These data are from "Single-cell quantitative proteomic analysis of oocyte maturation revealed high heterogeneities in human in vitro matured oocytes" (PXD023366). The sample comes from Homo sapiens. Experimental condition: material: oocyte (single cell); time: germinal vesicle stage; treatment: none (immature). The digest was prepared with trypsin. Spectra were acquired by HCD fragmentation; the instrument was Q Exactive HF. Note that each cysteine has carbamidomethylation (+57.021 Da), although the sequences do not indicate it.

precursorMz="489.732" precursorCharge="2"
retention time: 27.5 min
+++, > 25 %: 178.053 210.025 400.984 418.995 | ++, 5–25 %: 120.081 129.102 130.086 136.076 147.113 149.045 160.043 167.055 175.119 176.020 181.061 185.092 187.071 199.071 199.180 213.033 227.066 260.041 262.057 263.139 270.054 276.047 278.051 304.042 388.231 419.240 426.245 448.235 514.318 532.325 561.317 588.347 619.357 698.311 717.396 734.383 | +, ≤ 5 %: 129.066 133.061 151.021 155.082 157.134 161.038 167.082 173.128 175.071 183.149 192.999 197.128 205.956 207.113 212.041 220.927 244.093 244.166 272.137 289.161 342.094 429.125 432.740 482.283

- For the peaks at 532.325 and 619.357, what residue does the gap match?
  Between the peaks lies a gap of 87.032, matching serine (S), for which the residue mass is 87.032.

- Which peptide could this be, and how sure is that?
  EDDSIRPF
How sure: 99%

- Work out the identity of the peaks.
  imm(F) 120.081
b2-H2O 227.066
y2 263.139
b3-H2O 342.094
y3 419.240
b4-H2O 429.125
y4-H2O 514.318
y4 532.325
y5 619.357
b6-H2O 698.311
y6 734.383

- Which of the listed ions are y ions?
  y2, y3, y4, y5 and y6.